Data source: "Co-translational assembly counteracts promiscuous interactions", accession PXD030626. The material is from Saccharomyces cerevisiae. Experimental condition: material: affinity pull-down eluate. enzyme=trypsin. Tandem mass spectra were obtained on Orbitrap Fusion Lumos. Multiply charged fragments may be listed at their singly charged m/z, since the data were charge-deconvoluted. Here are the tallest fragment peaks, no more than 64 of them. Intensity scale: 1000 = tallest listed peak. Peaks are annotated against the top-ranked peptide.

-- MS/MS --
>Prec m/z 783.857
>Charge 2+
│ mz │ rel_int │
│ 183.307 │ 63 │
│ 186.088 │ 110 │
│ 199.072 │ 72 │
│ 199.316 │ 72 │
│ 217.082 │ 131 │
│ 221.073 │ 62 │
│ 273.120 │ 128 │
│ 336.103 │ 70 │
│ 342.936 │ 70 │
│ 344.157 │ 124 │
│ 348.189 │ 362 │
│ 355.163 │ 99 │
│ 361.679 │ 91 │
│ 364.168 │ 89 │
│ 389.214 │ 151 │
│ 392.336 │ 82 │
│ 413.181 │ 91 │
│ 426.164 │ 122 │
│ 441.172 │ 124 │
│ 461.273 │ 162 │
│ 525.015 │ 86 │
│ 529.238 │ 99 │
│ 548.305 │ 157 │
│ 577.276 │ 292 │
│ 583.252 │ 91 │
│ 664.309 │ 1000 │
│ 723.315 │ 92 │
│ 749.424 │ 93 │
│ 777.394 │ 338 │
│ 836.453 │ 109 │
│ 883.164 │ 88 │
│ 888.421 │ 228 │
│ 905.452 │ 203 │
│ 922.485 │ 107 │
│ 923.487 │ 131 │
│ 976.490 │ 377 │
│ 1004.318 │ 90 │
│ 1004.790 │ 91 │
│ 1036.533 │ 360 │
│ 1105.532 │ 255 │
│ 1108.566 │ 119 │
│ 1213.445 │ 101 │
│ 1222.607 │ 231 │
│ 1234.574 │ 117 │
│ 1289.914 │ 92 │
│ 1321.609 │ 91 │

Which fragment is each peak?
y3 +NQK 389.214, y5 +GM 577.276, y6 +S 664.309, y7 +I 777.394, y8 +Q 905.452, y9 +A 976.490, y10 +E 1105.532, y11 +E 1234.574, y12 +S 1321.609, y8-NH3 888.421, int(SE-H2O) 199.072, int(SE) 217.082

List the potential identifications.
* TGSSEEAQISGMNQK | 0.99

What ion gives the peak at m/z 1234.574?
m/z 1234.574 represents y11, namely the last 11 residues (EEAQISGMNQK), charge 1+.